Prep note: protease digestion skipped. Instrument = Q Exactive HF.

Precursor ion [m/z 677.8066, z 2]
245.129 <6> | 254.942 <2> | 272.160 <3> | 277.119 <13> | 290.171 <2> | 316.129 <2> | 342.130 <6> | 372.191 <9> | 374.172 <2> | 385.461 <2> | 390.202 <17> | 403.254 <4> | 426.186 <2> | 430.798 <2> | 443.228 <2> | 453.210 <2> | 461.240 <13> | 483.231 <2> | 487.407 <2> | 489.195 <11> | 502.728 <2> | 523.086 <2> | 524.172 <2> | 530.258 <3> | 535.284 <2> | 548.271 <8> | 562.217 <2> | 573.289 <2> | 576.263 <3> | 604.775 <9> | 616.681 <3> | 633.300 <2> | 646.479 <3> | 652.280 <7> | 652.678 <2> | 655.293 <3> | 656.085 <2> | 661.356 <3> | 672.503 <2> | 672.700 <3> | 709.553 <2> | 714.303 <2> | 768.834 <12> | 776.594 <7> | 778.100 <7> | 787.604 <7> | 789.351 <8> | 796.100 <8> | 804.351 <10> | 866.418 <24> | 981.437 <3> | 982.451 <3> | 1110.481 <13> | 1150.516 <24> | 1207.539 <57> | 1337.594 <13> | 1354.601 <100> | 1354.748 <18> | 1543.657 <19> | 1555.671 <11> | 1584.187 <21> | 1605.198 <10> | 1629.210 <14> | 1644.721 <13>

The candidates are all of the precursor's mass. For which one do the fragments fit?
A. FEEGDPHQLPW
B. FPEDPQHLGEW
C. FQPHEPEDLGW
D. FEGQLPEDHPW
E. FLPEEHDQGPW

It is B, FPEDPQHLGEW.

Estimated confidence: 0.99
Explained peaks: 866.42 -> y7+, 981.44 -> y8+, 1110.48 -> y9+, 1207.54 -> y10+, 245.13 -> b2+, 374.17 -> b3+, 489.20 -> b4+, 714.30 -> b6+, 426.19 -> b7++, 1150.52 -> b10+, 316.13 -> y2-H2O+, 502.73 -> b9-NH3++, 1354.60 -> precursor+, 342.13 -> internal PED